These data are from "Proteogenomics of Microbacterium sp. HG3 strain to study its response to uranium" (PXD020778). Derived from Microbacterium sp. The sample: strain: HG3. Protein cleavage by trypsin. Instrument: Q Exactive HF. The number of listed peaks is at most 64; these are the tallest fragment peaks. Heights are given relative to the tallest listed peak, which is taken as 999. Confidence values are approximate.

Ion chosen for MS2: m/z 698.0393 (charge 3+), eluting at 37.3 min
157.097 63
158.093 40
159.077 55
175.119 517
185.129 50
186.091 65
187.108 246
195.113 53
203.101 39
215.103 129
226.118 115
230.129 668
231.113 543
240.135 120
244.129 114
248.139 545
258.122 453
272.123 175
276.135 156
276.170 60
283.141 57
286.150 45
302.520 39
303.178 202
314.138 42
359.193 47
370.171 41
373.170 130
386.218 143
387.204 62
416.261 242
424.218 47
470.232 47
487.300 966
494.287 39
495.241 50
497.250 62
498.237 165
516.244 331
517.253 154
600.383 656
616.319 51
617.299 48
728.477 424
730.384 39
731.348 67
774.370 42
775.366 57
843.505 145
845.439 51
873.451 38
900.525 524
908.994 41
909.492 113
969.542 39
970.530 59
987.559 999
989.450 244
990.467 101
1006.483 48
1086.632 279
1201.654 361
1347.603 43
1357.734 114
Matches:
* QFKETTGVDVSGDKIALQR (prob. 99%)
Mods: none
Precursor mass error: +0.0 ppm
Bond coverage: 13 of 18
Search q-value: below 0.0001
Precursor neutral mass: 2091.096 Da
Matched peaks:
- y9+, 987.559
- y4+, 487.300
- y5+, 600.383
- a2+, 248.139
- y8+, 900.525
- y1+, 175.119
- b2-H2O+, 258.122
- y6+, 728.477
- y11+, 1201.654
- b4-NH3+, 516.244
- y10+, 1086.632
- internal-VS, 187.108
- b9-NH3+, 989.450
- y3+, 416.261
- y2+, 303.178
- internal-GVD, 272.123
- b2+, 276.135
- y7+, 843.505
- b3-H2O+, 386.218
- internal-TGVD, 373.170
- internal-VD, 215.103
- internal-DK, 244.129
- y13+, 1357.734
- internal-GV, 157.097
- b3-NH3+, 387.204
- internal-FK, 276.170
- y9-NH3+, 970.530
- b7-NH3+, 775.366
- internal-TG, 159.077
- internal-IA, 185.129
- b5-NH3+, 617.299
- b9+, 1006.483
- internal-KET, 359.193
- y2-NH3+, 286.150
- b13-NH3+, 1347.603
- b7-H2O+, 774.370
- y17++, 908.994
- y1-NH3+, 158.093
- y9-H2O+, 969.542
- y9++, 494.287
- internal-TT, 203.101
- b8-H2O+, 873.451